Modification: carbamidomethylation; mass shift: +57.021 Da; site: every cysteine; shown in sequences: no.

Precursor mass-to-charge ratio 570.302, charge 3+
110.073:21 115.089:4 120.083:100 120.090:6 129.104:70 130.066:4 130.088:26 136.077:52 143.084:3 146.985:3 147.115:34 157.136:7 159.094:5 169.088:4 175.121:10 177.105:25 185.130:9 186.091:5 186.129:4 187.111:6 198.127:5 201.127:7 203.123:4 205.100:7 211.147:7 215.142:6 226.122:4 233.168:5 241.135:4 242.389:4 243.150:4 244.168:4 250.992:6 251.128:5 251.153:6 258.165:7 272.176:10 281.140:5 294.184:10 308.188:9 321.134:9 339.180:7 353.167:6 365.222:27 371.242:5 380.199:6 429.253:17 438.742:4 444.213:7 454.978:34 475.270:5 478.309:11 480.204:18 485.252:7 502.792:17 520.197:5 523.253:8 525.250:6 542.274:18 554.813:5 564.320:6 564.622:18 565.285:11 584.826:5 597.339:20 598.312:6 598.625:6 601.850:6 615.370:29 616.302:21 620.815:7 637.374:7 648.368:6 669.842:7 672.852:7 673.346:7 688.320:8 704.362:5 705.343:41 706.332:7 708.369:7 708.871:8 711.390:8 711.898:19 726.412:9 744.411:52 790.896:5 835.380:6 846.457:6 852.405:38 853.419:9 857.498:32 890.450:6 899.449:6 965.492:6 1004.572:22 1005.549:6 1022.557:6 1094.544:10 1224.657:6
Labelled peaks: imm. H (110.073); imm. F (120.083); y1-H2O (129.104); y1-NH3 (130.088); imm. Y (136.077); y1 (147.115); internal LA-CO (157.136); internal LA (185.130); internal GAG (186.091); b2-NH3 (226.122); b2 (243.150); internal HL (251.153); y2 (294.184); y5²⁺ (308.188); b3-H2O (339.180); y3 (365.222); internal LEH (380.199); y7²⁺ (429.253); y4 (478.309); b5 (485.252); y8²⁺ (502.792); b6-NH3 (525.250); b6 (542.274); precursor-NH3³⁺ (564.622); y5 (615.370); b11²⁺ (616.302); b12²⁺ (672.852); b7-NH3 (688.320); b7 (705.343); b13²⁺ (708.369); b13²⁺ isotope (708.871); y6-H2O (726.412); y6 (744.411); y14²⁺ (790.896); b8-NH3 (835.380); b8 (852.405); y7 (857.498); b9 (965.492); y8 (1004.572); b10 (1094.544); y10 (1224.657)
First choice: KNNGAGYFLEHLAFK (confidence 0.99)
Intensity explained: 65%
Backbone bonds with an ion: 12 of 14
Protein: Cytochrome b-c1 complex subunit 1, mitochondrial (UQCRC1, P31930)
Position in protein: 85-99
Species: Homo sapiens
Residues the ladder does not order: N3-A5

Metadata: The biological source of the sample is Homo sapiens. Ions fragmented via HCD.